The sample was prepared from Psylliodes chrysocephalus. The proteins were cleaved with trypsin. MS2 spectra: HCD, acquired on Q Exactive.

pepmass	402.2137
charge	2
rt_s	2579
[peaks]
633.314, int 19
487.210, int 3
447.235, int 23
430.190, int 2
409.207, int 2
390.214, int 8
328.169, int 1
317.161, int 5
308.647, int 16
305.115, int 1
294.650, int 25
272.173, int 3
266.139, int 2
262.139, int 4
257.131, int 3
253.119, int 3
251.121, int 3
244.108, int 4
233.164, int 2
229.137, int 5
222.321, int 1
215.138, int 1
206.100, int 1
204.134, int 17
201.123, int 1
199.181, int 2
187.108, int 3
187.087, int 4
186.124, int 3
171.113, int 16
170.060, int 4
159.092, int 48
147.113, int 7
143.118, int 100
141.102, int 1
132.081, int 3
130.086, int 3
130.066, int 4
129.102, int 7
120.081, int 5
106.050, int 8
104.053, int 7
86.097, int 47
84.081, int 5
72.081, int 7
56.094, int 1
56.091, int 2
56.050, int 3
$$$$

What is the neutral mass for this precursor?
Neutral mass = 2 × (m/z − 1.00728) = 802.413 Da.

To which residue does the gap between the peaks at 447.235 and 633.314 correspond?
The two peaks differ by 186.079; this matches tryptophan (W), residue mass 186.079.

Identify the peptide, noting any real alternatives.
GLWGWGK
Confidence: high

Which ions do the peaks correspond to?
143.12: a2; 159.09: imm(W); 86.10: imm(L/I); 447.24: y4; 633.31: y5; 204.13: y2; 171.11: b2; 308.65: y5-NH3²⁺; 390.21: y3; 147.11: y1; 129.10: y1-H2O; 84.08: imm(K-NH3); 317.16: y5²⁺; 244.11: int. WG; 187.11: y2-NH3; 487.21: int. WGWG; 130.09: y1-NH3; 186.12: y2-H2O; 430.19: int. WGW

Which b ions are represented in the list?
b2.

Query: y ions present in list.
y1, y2, y3, y4 and y5.